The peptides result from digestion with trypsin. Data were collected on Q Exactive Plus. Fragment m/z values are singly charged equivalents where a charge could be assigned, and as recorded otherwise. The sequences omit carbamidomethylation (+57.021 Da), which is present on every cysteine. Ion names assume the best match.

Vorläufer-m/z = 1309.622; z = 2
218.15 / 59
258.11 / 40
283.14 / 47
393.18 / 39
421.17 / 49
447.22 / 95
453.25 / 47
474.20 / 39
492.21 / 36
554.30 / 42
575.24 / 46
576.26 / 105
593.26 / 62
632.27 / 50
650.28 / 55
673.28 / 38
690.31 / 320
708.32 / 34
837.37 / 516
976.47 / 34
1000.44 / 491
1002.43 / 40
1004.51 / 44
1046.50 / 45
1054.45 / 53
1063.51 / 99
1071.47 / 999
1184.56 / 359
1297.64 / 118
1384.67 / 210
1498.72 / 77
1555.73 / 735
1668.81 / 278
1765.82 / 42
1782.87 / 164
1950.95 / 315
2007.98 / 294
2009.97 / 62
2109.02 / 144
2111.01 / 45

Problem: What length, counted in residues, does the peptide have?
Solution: The peptide has 25 residues.

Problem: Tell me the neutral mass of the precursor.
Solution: From (m/z − 1.00728) × 2 we get 2617.229 Da.

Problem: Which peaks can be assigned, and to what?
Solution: y2 218.15, b3-H2O 258.11, int. PAN 283.14, int. YATG 393.18, b4-H2O 421.17, y4 447.22, int. PANLG 453.25, b5-H2O 492.21, y5 576.26, b6-H2O 593.26, b7-H2O 650.28, y6-NH3 673.28, y6 690.31, y7 837.37, y8 1000.44, y20-NH3^2+ 1046.50, y9-NH3 1054.45, b11 1063.51, y9 1071.47, y10 1184.56, y11 1297.64, y12 1384.67, y13 1498.72, y14 1555.73, y15 1668.81, y16-NH3 1765.82, y16 1782.87, y18 1950.95, y19 2007.98, y20 2109.02

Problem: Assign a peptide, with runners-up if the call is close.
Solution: TSSYATGPANLGNSLIAYFNENDAK
Certainty: confident, 99%
Could also be: n/a

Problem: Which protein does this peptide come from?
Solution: Dipeptidyl-peptidase (Fjoh_0416, A5FMW8), residues 397 to 421.